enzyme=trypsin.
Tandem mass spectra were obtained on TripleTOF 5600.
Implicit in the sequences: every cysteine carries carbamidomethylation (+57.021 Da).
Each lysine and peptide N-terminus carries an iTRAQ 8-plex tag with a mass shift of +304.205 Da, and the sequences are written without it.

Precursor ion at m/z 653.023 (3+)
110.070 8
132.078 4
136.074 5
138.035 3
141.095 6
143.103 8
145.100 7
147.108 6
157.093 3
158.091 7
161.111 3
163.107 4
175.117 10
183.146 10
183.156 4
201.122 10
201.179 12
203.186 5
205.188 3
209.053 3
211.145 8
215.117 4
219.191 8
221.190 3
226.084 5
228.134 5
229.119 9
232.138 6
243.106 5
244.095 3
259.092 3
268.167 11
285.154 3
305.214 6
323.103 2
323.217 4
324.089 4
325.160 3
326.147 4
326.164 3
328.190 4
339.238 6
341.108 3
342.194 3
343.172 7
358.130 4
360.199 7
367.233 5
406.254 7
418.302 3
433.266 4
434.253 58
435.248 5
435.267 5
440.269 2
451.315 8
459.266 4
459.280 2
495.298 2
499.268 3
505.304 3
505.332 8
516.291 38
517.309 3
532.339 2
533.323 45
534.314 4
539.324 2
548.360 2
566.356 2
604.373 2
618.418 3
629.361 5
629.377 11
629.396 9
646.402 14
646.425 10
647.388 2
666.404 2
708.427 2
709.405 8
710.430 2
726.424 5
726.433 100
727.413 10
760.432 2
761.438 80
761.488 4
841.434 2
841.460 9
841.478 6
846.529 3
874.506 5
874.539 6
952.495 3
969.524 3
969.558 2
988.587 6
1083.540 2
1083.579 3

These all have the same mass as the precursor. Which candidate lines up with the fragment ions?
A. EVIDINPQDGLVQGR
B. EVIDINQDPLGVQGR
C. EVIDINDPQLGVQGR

EVIDINQDPLGVQGR, labeled B. Tally of matched b and y ions: 12 for A, 15 for B and 13 for C.

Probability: 99%
Fragment matches:
y1-NH3 158.091
y1 175.117
int(ID-CO) 201.122
int(PL) 211.145
y2-NH3 215.117
int(IN) 228.134
int(ID) 229.119
y2 232.138
int(NQ) 243.106
int(PLG) 268.167
int(GVQ) 285.154
cleaved tag 305.214
y3-NH3 343.172
y3 360.199
int(PLGV) 367.233
a1 406.254
b1 434.253
y4 459.266
y5-NH3 499.268
a2 505.332
y5 516.291
b2 533.323
a3 618.418
y6 629.377
b3 646.402
y7-NH3 709.405
y7 726.424
b4 761.438
y8 841.460
b5 874.506
y9-NH3 952.495
y9 969.524
y10 1083.540